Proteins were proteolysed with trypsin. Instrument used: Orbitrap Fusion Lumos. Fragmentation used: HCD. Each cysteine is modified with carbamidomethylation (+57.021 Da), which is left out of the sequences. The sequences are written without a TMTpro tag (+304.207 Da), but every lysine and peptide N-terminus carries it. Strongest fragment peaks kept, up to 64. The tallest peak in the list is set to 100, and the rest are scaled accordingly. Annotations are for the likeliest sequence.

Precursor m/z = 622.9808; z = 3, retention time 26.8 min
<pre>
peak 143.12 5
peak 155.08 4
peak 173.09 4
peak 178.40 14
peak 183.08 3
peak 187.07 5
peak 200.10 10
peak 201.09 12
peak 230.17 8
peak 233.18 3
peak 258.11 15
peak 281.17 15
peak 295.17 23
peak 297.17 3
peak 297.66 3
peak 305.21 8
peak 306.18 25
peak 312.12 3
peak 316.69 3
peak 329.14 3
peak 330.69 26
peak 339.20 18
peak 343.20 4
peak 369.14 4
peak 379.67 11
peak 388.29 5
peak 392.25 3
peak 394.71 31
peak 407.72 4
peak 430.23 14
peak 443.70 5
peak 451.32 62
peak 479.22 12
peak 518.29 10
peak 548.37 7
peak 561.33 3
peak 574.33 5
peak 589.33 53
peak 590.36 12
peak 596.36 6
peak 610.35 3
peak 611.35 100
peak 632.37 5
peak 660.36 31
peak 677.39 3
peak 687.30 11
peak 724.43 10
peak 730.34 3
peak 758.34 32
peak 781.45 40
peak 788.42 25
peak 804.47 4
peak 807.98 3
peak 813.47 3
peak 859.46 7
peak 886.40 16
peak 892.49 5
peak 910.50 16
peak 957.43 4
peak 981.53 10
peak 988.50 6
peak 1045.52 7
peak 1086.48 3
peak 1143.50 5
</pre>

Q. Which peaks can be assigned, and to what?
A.
mz,ion
173.09,internal AE-CO
183.08,internal AE-H2O
187.07,internal EG
200.10,internal AQ
201.09,internal AE
258.11,internal AEG
297.66,y2-NH3 2+
305.21,tag ion
306.18,y2 2+
329.14,internal QAE
392.25,b1
451.32,y1
518.29,b3-H3PO4
589.33,b4-H3PO4
611.35,y2
660.36,b5-H3PO4
687.30,b4
724.43,y3
730.34,a5
758.34,b5
781.45,y4
788.42,b6-H3PO4
859.46,b7-H3PO4
886.40,b6
892.49,y5-H2O
910.50,y5
957.43,b7
981.53,y6
988.50,b8-H3PO4
1045.52,b9-H3PO4
1086.48,b8
1143.50,b9

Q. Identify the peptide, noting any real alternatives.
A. SGS[+79.9663]AAQAEGLCK - good; S[+79.9663]GSAAQAEGLCK - speculative
Too few site-determining ions to place the modification firmly.